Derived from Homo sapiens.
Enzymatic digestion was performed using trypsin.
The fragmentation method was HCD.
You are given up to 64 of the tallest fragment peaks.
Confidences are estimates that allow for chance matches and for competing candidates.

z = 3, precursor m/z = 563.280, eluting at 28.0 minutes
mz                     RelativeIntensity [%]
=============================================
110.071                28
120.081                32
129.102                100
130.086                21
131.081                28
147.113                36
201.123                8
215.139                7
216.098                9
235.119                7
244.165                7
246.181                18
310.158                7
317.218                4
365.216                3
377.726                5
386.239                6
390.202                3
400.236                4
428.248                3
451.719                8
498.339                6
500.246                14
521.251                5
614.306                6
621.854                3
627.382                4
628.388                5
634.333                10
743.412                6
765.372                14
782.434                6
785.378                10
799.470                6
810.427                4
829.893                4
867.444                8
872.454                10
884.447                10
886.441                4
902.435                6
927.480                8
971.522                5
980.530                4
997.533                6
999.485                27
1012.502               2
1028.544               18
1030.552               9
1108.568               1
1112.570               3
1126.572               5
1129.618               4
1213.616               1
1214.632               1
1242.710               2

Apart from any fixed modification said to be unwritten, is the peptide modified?
Negative.

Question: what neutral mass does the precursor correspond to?
Applying (m/z − 1.00728) × 3 yields 1686.818 Da.

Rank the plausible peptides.
SATNTTLPHMLMSQR
Probability: 0.99

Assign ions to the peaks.
* 110.071 = imm(H)
* 131.081 = a2
* 999.485 = y8
* 500.246 = y8^2
* 765.372 = y6
* 634.333 = y5
* 451.719 = y7^2
* 902.435 = y7
* 521.251 = y4
* 1112.570 = y9
* 1213.616 = y10

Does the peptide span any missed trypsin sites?
Missed sites: 0.

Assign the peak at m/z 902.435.
m/z 902.435, ion y7, the last 7 residues (HMLMSQR), charge 1+.